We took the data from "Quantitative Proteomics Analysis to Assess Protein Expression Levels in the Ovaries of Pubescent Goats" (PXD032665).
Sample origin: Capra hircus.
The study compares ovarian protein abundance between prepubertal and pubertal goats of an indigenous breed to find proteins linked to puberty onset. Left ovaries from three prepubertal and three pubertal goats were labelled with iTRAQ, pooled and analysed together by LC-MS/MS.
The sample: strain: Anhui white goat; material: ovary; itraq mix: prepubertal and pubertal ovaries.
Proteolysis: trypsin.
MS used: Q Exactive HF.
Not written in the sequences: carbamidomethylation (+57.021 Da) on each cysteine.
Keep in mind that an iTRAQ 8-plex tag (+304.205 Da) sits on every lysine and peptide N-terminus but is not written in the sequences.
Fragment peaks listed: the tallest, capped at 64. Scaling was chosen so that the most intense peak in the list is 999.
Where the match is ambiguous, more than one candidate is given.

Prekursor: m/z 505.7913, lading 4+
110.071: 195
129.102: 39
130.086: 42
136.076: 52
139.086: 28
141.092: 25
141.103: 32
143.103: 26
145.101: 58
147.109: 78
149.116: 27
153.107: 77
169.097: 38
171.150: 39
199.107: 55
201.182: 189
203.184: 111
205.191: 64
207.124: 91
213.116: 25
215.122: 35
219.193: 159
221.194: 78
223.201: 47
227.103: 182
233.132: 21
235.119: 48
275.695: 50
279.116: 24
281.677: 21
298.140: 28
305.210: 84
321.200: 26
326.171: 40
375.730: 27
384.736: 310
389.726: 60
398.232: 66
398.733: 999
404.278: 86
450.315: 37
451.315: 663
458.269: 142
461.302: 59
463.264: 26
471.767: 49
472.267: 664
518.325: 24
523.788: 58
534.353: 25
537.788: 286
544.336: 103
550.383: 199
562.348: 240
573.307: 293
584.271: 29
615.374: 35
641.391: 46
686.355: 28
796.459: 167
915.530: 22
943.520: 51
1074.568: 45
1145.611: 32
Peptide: VGTPHFMAPEVVK [0.99]
Modifications: only the fixed ones
Chemical formula: C79[13C]14H150N22[15N]2O23S
Calculated monoisotopic mass: 2019.1437 Da
Precursor mass error: -3.7 ppm
Organism: Capra hircus
Measured neutral mass: 2019.136 Da
Residues the ladder does not order: P4-H5, P9-E10
Explained peaks:
110.071: 195 imm(H)
129.102: 39 ?
130.086: 42 ?
136.076: 52 ?
139.086: 28 ?
141.092: 25 ?
141.103: 32 int(AP-CO)
143.103: 26 ?
145.101: 58 ?
147.109: 78 ?
149.116: 27 ?
153.107: 77 ?
169.097: 38 int(AP)
171.150: 39 ?
199.107: 55 int(TP)
201.182: 189 ?
203.184: 111 ?
205.191: 64 ?
207.124: 91 int(PH-CO)
213.116: 25 ?
215.122: 35 ?
219.193: 159 ?
221.194: 78 ?
223.201: 47 ?
227.103: 182 int(PE)
233.132: 21 ?
235.119: 48 int(PH)
275.695: 50 y2++
279.116: 24 int(FM)
281.677: 21 ?
298.140: 28 int(APE)
305.210: 84 cleaved tag
321.200: 26 ?
326.171: 40 int(PEV)
375.730: 27 ?
384.736: 310 ?
389.726: 60 b5-H2O++
398.232: 66 ?
398.733: 999 b5++
404.278: 86 b1
450.315: 37 ?
451.315: 663 y1
458.269: 142 ?
461.302: 59 b2
463.264: 26 b6-H2O++
471.767: 49 ?
472.267: 664 b6++
518.325: 24 ?
523.788: 58 ?
534.353: 25 a3
537.788: 286 b7++
544.336: 103 b3-H2O
550.383: 199 y2
562.348: 240 b3
573.307: 293 b8++
584.271: 29 ?
615.374: 35 ?
641.391: 46 b4-H2O
686.355: 28 b10++
796.459: 167 b5
915.530: 22 a6
943.520: 51 b6
1074.568: 45 b7
1145.611: 32 b8